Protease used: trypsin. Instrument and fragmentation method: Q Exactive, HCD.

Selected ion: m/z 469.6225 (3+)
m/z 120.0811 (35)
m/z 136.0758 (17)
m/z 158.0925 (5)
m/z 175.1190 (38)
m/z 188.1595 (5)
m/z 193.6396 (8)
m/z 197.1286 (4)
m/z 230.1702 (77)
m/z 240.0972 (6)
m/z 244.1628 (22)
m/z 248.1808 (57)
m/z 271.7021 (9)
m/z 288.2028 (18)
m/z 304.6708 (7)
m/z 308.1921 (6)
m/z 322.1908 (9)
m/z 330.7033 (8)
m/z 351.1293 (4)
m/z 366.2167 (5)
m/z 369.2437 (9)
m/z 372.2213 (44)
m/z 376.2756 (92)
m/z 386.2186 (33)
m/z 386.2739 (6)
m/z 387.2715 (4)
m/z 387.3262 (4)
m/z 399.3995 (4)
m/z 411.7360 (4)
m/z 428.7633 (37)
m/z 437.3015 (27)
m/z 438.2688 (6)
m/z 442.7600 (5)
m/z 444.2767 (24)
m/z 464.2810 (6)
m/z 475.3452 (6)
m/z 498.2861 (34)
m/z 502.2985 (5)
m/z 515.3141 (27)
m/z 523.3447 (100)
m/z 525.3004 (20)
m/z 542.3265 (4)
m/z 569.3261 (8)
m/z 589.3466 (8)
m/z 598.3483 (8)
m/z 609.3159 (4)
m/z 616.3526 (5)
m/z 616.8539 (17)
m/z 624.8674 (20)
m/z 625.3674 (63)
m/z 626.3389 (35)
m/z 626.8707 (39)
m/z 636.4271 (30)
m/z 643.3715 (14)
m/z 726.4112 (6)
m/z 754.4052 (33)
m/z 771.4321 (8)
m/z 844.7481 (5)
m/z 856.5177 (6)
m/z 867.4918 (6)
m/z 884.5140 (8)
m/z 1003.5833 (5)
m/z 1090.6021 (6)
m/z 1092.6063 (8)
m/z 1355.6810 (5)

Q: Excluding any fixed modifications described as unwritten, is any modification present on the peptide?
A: Yes: a TMT 6/10/11-plex tag on the N-terminus and a TMT 6/10/11-plex tag on K7.

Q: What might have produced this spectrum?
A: [TMT6plex]-REQQLFK[TMT6plex]
How sure: firm
Also possible: none found

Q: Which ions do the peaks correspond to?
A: 523.3447 is y2 | 376.2756 is y1 | 230.1702 is whole tag | 625.3674 is b3-H2O | 626.3389 is b3-NH3 | 120.0811 is F immonium | 498.2861 is b2-NH3 | 386.2186 is b4^2+ | 754.4052 is b4-NH3 | 636.4271 is y3 | 515.3141 is b2 | 643.3715 is b3 | 322.1908 is b3^2+ | 884.5140 is b5 | 193.6396 is b1^2+ | 771.4321 is b4 | 856.5177 is a5 | 867.4918 is b5-NH3 | 386.2739 is b1 | 438.2688 is y5-NH3^2+ | 502.2985 is y6-H2O^2+ | 1003.5833 is y6-H2O | 442.7600 is b5^2+

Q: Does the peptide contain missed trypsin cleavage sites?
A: Yes, 1: after R1.

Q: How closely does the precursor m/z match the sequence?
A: The m/z calculates to 469.6222, so the error is +0.7 ppm.